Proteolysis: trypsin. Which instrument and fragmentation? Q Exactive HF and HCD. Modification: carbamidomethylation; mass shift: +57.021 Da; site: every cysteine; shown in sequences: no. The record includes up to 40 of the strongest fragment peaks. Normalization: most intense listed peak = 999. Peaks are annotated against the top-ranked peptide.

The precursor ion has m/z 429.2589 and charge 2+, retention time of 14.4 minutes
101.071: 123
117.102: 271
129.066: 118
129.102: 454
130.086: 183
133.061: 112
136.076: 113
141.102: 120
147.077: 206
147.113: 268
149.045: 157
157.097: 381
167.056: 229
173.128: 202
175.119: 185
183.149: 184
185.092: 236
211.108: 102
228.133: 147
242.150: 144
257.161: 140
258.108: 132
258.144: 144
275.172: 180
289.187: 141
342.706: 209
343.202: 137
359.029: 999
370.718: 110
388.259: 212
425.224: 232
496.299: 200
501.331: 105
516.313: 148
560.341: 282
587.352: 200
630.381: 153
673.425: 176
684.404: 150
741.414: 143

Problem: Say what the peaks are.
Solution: 147.113 -> y1 | 275.172 -> y2 | 388.259 -> y3 | 501.331 -> y4 | 630.381 -> y5 | 228.133 -> b2 | 129.102 -> y1-18 | 130.086 -> y1-17 | 257.161 -> y2-18 | 258.144 -> y2-17 | 741.414 -> y6-17 | 370.718 -> y6-18^2+ | 211.108 -> b2-17 | 101.071 -> imm(Q)

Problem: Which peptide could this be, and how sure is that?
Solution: VQELLQK (99%)

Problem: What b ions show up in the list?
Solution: b2.

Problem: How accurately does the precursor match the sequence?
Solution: Theoretical m/z 429.2582; mass error +1.7 ppm.

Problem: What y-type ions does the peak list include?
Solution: y1, y2, y3, y4 and y5.